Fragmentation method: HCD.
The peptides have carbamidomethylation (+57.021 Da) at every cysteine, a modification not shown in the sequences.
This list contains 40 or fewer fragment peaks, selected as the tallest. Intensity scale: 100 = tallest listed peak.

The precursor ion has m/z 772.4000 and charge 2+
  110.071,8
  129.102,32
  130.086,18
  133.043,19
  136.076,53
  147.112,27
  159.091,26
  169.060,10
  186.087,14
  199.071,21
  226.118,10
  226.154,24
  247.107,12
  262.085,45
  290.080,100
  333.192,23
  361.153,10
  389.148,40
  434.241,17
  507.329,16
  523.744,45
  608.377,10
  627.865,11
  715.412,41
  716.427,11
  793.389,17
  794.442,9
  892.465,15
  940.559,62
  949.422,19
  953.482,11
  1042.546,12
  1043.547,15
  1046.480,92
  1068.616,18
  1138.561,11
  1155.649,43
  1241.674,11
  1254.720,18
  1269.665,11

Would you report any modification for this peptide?
No.

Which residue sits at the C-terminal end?
Lysine [K].

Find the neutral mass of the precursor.
The neutral mass is 1542.785 Da, from (m/z − 1.00728) × 2.

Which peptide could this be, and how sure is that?
CEVSGAPKPAITWK 0.99

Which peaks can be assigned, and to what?
y(1)-H2O	129.102
y(1)-NH3	130.086
a(1)	133.043
y(1)	147.112
imm. W	159.091
int(GAP)	226.118
int(PK)	226.154
a(2)	262.085
b(2)	290.080
y(2)	333.192
a(3)	361.153
b(3)	389.148
y(3)	434.241
int(PKPAI)	507.329
int(PKPAIT)	608.377
y(12)^2	627.865
y(6)	715.412
y(8)	940.559
y(10)	1068.616
y(11)	1155.649
y(12)	1254.720